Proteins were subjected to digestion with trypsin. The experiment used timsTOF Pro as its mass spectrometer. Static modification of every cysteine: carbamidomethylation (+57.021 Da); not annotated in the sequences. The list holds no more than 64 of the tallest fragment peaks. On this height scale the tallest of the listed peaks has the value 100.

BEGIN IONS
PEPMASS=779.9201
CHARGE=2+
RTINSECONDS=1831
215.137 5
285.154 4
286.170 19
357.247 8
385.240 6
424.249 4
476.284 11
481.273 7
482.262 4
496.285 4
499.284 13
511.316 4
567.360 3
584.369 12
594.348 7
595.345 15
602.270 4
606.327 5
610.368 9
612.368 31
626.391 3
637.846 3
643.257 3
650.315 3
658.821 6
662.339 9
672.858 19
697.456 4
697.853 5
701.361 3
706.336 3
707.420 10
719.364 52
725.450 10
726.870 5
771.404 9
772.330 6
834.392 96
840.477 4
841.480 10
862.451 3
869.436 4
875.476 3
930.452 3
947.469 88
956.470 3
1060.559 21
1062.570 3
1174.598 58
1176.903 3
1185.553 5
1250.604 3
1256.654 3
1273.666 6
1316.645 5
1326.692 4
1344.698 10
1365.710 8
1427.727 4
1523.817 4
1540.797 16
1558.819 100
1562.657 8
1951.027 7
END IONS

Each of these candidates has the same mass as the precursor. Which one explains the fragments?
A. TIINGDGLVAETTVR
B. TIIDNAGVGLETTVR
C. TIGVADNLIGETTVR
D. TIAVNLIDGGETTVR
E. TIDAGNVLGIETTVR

D
Totals of matched b and y ions: 6 for A, 4 for B, 5 for C, 16 for D and 4 for E.

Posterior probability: 99%
Marked peaks:
- y8, 834.392
- y9, 947.469
- y11, 1174.598
- y7, 719.364
- b6, 612.368
- y10, 1060.559
- y13(2+), 672.858
- b3, 286.170
- b6-NH3, 595.345
- b5, 499.284
- a6, 584.369
- y4, 476.284
- b7, 725.450
- y13, 1344.698
- p-NH3(2+), 771.404
- y6, 662.339
- a4, 357.247
- b5-H2O, 481.273
- b6-H2O, 594.348
- y12, 1273.666
- b4, 385.240
- b2, 215.137
- b5-NH3, 482.262
- y13-H2O, 1326.692
- a7, 697.456
- AVN internal, 285.154
- b8, 840.477
- y9-NH3, 930.452
- y12-NH3, 1256.654
- y7-H2O, 701.361